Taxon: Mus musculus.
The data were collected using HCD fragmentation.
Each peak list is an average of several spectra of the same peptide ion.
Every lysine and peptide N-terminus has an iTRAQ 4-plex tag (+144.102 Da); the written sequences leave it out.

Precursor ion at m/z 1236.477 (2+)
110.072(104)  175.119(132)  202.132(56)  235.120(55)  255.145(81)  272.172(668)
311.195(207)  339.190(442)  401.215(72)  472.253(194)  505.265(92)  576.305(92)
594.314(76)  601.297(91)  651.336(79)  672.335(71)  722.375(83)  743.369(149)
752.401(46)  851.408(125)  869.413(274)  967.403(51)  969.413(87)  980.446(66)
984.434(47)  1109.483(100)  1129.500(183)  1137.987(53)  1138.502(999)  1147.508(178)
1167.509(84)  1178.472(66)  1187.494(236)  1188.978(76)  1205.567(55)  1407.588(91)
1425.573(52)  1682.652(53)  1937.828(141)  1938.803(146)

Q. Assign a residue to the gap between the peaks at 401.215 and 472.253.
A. The gap comes to 71.038. The residue that fits is alanine (A), residue mass 71.037.

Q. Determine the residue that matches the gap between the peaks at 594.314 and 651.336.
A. Peak-to-peak difference 57.022; matches glycine (G), residue mass 57.021.

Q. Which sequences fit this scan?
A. GHPSAGAEEEGGS(ph)DGS(ph)AAEAEPR, almost certain

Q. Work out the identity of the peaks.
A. 175.119 [y1] | 272.172 [y2] | 401.215 [y3] | 472.253 [y4] | 601.297 [y5] | 672.335 [y6] | 743.369 [y7] | 967.403 [y9] | 202.132 [b1] | 339.190 [b2] | 594.314 [b5] | 651.336 [b6] | 722.375 [b7] | 851.408 [b8] | 980.446 [b9] | 255.145 [y2-17] | 869.413 [y9-98] | 984.434 [y10-98] | 505.265 [b4-18] | 576.305 [b5-18] | 1407.588 [b14-98] | 311.195 [a2] | 1187.494 [precursor-98^2+] | 235.120 [internal HP] | 110.072 [Imm-H]

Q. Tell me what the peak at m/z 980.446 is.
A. The peak at m/z 980.446 belongs to b9, i.e. the first 9 residues (GHPSAGAEE), charge 1+.

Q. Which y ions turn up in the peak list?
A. y1, y2, y3, y4, y5, y6, y7 and y9.